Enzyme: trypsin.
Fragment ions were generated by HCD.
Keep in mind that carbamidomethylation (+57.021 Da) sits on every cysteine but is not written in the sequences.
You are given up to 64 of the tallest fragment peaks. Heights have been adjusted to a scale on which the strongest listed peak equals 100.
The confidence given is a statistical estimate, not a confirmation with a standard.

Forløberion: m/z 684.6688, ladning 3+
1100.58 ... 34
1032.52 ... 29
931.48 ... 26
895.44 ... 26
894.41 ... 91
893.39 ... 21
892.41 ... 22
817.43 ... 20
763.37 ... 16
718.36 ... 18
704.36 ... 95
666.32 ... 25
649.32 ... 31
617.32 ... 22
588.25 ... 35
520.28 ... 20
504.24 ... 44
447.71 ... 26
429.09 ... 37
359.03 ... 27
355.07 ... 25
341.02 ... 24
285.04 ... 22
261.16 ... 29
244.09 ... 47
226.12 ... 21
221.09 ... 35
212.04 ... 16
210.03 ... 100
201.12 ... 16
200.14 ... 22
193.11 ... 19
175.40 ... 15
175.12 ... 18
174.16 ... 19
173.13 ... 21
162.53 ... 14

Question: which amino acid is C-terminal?
Lysine, written K.

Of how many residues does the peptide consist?
17 residues in total.

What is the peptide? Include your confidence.
KYDIENEQTNLSINENK (confidence 99%)

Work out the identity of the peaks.
- y2+, 261.16
- y4+, 504.24
- b4+, 520.28
- y5+, 617.32
- b5+, 649.32
- b11-NH3++, 666.32
- y6+, 704.36
- b6+, 763.37
- y7+, 817.43
- b7+, 892.41
- y8+, 931.48
- y9+, 1032.52

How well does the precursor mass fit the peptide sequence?
From the calculated m/z, 684.6675, an error of +1.9 ppm follows.

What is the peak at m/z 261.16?
m/z 261.16 is assigned as y2+, that is, the last 2 residues (NK), charge 1+.